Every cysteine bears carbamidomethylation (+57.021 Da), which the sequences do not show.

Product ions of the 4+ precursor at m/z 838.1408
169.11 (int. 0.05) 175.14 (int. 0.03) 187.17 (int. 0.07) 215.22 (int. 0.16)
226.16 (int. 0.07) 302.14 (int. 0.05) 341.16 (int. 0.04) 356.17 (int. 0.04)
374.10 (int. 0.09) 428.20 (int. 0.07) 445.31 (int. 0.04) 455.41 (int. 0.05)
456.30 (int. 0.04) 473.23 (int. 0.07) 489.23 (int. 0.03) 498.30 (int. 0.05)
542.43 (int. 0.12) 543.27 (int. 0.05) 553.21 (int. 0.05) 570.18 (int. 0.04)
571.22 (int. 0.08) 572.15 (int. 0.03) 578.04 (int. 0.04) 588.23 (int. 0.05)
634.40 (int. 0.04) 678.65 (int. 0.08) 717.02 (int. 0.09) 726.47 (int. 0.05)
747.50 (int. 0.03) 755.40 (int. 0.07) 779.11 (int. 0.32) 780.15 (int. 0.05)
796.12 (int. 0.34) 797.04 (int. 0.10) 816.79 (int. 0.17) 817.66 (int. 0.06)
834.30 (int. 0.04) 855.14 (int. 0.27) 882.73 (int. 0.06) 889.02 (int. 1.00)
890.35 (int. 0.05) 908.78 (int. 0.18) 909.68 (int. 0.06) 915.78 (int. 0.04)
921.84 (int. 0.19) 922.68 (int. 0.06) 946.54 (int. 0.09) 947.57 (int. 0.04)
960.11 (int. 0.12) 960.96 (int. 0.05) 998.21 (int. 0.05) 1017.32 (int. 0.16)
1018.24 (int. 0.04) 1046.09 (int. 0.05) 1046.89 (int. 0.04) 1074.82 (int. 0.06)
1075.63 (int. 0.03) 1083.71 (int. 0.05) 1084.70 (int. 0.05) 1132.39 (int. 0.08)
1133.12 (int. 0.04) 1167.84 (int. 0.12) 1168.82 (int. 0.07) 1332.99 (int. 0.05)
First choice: WWSQYLCMPLPDALM[+15.9949]CVVAGTVHGRDDR
Est. probability: 30%
Next best: WWSQYLCM[+15.9949]PLPDALMCVVAGTVHGRDDR (confidence 30%)
These differ only in where the modification sits.
Marked peaks, assuming the first:
y1: 175.14
y6: 755.40
y10: 1083.71
y10^2: 542.43
y24^3: 921.84
b4: 588.23
b17^2: 1084.70
b4-18: 570.18
b4-17: 571.22
b4-17 13C: 572.15

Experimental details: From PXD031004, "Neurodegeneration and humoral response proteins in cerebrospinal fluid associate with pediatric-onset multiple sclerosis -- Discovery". The sample was sourced from Homo sapiens. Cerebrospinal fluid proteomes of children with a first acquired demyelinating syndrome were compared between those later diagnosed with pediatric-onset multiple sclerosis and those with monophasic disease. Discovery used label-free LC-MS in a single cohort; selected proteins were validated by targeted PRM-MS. Experimental condition: material: cerebrospinal fluid; time: first demyelinating attack. The digest was prepared with trypsin. The mass spectrometer was Orbitrap Fusion. Fragment m/z values are accurate only to about 0.5.